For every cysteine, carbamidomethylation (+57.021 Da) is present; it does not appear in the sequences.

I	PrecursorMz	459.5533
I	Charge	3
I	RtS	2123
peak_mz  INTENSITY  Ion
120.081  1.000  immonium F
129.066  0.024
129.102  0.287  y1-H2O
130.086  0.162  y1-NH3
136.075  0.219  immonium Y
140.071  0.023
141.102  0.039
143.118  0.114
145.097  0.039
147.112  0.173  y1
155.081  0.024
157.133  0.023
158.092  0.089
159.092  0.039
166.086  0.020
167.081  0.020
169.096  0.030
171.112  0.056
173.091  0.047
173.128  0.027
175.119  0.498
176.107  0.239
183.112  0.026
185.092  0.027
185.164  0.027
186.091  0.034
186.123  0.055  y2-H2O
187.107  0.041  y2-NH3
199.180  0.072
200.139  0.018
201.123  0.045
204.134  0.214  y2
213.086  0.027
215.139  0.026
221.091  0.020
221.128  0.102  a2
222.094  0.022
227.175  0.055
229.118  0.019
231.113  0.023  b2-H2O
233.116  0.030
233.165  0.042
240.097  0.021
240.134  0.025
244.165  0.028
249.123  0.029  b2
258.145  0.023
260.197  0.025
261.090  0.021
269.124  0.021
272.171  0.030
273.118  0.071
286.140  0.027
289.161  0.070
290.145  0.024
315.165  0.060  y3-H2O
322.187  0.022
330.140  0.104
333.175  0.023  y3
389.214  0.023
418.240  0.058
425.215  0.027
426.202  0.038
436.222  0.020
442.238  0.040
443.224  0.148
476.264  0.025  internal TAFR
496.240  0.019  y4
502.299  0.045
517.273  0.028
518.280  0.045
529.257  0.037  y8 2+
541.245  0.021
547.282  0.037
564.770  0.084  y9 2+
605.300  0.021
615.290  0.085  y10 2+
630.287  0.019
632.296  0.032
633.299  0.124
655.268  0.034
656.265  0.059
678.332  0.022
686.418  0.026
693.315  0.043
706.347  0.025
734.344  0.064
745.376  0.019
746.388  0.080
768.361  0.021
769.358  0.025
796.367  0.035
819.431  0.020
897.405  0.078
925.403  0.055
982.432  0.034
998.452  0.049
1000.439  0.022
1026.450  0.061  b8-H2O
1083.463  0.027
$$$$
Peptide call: FTAFREEYEGK (confidence 0.99)
Modified residues: none | Elemental formula: C63H89N15O20 | Precursor mass error: -2.0 ppm | Intensity explained: 41% | Backbone bonds with an ion: 7 of 10

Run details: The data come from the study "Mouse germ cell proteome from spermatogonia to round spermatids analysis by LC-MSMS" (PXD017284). The sample analysed here came from Mus musculus. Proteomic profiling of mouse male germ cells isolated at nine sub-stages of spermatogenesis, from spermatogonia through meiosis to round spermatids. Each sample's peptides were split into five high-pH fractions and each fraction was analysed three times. Protease: trypsin. Which instrument and fragmentation? Q Exactive HF and HCD.